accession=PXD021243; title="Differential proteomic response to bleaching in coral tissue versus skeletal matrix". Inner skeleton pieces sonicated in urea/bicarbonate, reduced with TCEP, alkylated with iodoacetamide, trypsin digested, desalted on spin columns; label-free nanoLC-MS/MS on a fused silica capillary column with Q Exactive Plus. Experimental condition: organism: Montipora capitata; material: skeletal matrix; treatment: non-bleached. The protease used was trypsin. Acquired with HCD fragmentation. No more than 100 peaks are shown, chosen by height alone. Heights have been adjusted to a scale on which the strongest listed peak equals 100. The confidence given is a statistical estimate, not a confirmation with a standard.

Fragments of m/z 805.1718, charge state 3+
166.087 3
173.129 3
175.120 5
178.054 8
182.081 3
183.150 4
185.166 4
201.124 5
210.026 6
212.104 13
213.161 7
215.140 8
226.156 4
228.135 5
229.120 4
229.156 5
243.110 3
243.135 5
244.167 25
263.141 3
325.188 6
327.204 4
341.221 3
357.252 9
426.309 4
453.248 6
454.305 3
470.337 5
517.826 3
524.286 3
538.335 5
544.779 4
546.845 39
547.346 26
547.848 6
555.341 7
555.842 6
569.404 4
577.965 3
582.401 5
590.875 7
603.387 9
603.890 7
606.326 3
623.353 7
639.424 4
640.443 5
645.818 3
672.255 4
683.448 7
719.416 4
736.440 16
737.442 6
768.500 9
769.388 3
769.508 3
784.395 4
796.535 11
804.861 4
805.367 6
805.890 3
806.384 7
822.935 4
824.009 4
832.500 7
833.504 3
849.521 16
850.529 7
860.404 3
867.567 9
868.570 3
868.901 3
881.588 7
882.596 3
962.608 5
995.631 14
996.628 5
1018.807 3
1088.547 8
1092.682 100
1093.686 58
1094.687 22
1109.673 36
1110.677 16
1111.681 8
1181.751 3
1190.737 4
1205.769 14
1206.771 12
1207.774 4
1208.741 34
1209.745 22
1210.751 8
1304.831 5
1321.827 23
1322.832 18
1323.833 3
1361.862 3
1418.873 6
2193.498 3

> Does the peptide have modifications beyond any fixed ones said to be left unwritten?
Modifications to report: none.

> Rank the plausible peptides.
KLLAGVTIAQGGVLPNIQAVLLPK (99%)

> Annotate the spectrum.
y10 = 1092.682, y10 M+1 = 1093.686, y10^2+ = 546.845, b12 = 1109.673, b13 = 1208.741, y10^2+ M+1 = 547.346, y2 = 244.167, b14 = 1321.827, b13 M+1 = 1209.745, y10 M+2 = 1094.687, b14 M+1 = 1322.832, b12 M+1 = 1110.677, b10 = 995.631, y11 = 1205.769, internal PN = 212.104, y11 M+1 = 1206.771, b8 = 796.535, y3 = 357.252, y11^2+ = 603.387, b9 = 867.567, y7 = 768.500, internal TI = 215.140, b12 M+2 = 1111.681, b13 M+2 = 1210.751, b12^2+ = 555.341, internal PNIQAV = 623.353, b7 = 683.448, internal VL = 213.161, y8 = 881.588, y11^2+ M+1 = 603.890, y10^2+ M+2 = 547.848, internal PNIQ = 453.248, b12^2+ M+1 = 555.842, internal LPN = 325.188, b15 = 1418.873, b6 = 582.401, b10 M+1 = 996.628, y10-17^2+ = 538.335, y12 = 1304.831, internal NI = 228.135, internal VT = 201.124, y6 = 640.443, y4 = 470.337, y5 = 569.404, b4 = 426.309, b13-18 = 1190.737, internal VL-28 = 185.166, y2-18 = 226.156, y11 M+2 = 1207.774, internal GGVL = 327.204, internal LAGV = 341.221, internal PNIQA = 524.286, b9 M+1 = 868.570, b14 M+2 = 1323.833, internal QGG = 243.110, internal VT-28 = 173.129, y13 = 1361.862, y7 M+1 = 769.508, b11-18^2+ = 517.826, y8 M+1 = 882.596

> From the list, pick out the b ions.
b4, b6, b7, b8, b9, b10, b12, b13, b14 and b15.

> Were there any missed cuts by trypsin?
Missed sites: 1, after K1.

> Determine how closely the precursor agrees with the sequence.
The calculated m/z comes out at 805.1683, for an error of +4.3 ppm.